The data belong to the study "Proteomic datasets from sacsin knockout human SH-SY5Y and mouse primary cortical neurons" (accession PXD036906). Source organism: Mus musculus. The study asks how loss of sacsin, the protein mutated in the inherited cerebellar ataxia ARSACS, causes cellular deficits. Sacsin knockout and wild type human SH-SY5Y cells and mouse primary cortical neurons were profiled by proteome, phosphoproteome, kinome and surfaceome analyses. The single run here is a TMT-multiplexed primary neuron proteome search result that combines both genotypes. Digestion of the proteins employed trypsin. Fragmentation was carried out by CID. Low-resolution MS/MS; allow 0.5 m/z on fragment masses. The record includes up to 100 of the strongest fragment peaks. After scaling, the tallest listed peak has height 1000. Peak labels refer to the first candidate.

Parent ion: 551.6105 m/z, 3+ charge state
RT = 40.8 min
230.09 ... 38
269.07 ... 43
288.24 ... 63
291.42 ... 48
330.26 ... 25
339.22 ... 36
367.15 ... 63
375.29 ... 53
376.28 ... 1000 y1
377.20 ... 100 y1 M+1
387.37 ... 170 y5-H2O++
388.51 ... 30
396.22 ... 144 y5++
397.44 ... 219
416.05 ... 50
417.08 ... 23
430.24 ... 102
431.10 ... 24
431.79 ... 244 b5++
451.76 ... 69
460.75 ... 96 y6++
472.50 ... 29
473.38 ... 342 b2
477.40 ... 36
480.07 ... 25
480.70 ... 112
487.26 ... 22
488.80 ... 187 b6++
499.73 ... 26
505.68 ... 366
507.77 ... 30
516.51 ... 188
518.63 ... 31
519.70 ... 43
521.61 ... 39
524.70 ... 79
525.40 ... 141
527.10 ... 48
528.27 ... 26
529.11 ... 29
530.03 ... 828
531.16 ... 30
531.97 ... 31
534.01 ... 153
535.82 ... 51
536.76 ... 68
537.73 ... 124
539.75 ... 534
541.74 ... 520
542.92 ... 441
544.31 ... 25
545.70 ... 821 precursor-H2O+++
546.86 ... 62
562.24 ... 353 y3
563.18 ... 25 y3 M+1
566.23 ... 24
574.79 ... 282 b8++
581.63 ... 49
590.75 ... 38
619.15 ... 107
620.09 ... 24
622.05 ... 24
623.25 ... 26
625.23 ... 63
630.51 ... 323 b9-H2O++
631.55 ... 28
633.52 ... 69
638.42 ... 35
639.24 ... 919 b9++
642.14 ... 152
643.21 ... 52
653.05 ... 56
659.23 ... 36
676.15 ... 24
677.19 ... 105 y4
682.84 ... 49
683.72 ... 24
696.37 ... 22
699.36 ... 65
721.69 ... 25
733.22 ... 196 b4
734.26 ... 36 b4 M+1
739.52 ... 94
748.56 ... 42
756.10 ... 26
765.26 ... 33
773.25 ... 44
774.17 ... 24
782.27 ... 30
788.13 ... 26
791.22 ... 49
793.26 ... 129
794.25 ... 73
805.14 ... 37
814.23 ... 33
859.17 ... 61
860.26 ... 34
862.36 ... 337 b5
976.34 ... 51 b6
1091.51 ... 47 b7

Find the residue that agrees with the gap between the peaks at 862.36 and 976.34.
gap=113.98; residue=asparagine (N); residue mass=114.04

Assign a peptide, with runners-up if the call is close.
(tmt)-NEPYENDGEK(tmt)
Match confidence: 0.99

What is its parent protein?
Phosphatidylinositol transfer protein beta isoform (Pitpnb, P53811), residues 45 to 54.

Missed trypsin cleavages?
Missed sites: 0.

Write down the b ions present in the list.
b2, b4, b5, b6, b7, b8 and b9.

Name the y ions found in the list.
y1, y3, y4, y5 and y6.